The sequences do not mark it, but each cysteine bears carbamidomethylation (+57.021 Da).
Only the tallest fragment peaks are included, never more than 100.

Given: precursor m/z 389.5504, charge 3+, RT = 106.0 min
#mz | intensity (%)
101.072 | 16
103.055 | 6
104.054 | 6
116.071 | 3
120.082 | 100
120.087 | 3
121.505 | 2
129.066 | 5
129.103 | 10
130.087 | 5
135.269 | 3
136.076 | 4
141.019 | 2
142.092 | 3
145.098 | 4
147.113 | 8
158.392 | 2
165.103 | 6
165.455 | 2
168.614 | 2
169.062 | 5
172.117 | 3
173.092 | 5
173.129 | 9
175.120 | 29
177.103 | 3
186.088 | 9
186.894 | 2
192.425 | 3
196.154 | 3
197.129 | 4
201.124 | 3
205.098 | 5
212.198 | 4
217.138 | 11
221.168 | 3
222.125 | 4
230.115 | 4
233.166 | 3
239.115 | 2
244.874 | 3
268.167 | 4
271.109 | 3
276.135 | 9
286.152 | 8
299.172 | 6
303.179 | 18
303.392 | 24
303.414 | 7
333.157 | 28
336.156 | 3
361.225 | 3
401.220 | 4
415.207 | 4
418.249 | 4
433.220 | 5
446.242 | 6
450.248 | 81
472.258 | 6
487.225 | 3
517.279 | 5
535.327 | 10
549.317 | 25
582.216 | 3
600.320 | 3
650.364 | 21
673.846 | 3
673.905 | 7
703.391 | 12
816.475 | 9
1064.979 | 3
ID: FGQLATVFQR
Reliability: 99%
Modifications: none | Formula: C54H83N15O14 | Backbone bonds with an ion: 8 of 9 | Source protein: Acetyl-CoA acetyltransferase 1, isoform A (Acat1, Q9W3N9) | Location: 247-256 | Protein's organism: Drosophila melanogaster | Observed mass: 1165.629 Da | Residues whose order the peaks leave open: F1-G2
Annotation: 101.072 is imm. Q, 120.082 is imm. F, 145.098 is int(AT-CO), 173.092 is int(AT), 173.129 is int(TV-CO), 175.120 is y1+, 177.103 is a2+, 186.088 is int(GQ), 201.124 is int(TV), 205.098 is b2+, 276.135 is int(FQ), 286.152 is y2-NH3+, 299.172 is int(GQL), 303.179 is y2+, 333.157 is b3+, 418.249 is a4+, 433.220 is y3-NH3+, 446.242 is b4+, 450.248 is y3+, 517.279 is b5+, 549.317 is y4+, 600.320 is b6-H2O+, 650.364 is y5+, 703.391 is y6-H2O+, 816.475 is y7-H2O+

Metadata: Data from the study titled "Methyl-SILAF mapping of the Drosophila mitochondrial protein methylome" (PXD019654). Material from Drosophila melanogaster was analysed. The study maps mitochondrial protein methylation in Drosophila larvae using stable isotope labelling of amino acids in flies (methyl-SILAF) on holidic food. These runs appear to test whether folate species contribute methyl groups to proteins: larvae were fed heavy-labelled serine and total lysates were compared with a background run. Proteins were proteolysed with trypsin. Tandem mass spectra were obtained by HCD.